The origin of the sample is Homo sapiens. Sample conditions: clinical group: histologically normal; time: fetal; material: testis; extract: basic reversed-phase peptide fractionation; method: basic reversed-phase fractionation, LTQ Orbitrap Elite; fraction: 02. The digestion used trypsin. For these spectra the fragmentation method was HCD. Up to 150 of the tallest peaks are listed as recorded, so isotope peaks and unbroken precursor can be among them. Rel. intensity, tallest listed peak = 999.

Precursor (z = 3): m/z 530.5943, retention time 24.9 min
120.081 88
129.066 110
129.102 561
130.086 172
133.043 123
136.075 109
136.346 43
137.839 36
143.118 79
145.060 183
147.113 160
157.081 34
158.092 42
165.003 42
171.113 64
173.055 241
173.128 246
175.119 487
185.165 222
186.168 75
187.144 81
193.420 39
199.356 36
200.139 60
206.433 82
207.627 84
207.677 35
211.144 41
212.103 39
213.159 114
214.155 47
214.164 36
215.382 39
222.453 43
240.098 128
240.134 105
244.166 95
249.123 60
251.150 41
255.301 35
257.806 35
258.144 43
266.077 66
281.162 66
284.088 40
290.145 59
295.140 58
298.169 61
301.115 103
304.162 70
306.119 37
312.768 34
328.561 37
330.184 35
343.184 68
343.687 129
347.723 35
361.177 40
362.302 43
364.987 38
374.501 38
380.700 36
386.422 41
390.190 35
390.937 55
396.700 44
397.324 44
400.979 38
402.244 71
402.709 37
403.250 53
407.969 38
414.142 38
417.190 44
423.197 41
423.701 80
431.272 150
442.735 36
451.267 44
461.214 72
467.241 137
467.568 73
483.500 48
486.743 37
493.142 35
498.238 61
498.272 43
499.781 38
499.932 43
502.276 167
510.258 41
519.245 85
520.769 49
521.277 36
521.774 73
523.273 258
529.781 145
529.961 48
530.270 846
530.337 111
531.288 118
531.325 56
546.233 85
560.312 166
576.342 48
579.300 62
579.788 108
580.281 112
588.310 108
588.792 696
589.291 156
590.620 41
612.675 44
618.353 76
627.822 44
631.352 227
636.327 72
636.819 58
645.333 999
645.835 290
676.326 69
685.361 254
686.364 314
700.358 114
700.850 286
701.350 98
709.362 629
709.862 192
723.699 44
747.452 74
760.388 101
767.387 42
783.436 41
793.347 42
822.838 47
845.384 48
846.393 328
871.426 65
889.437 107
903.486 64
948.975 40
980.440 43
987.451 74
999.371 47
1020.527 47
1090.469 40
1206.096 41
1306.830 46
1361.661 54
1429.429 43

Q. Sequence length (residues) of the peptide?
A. Its length is 12 residues.

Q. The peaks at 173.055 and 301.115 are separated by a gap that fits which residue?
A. The spacing of 128.060 matches glutamine (Q), whose residue mass is 128.059.

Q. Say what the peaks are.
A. 175.119: y1 +R; 431.272: y3 +QK; 560.312: y4 +E; 631.352: y5 +A; 760.388: y6 +E; 380.700: y6 2+; 889.437: y7 +E; 523.273: y8 2+ +R; 588.792: y9 2+ +M; 645.333: y10 2+ +L; 709.362: y11 2+ +Q; 173.055: b1 +[Carbamyl]-E; 301.115: b2 +Q; 158.092: y1-NH3; 207.627: y3-NH3 2+; 871.426: y7-H2O; 579.788: y9-H2O 2+; 580.281: y9-NH3 2+; 636.327: y10-H2O 2+; 636.819: y10-NH3 2+; 700.358: y11-H2O 2+; 700.850: y11-NH3 2+; 284.088: b2-NH3; 145.060: a1; 417.190: int(MRE); 546.233: int(MREE); 589.291: y9 2+ 13C; 645.835: y10 2+ 13C; 701.350: y11-NH3 2+ 13C; 709.862: y11 2+ 13C

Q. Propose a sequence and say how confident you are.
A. [Carbamyl]-EQLMREEAEQKR (confidence 99%)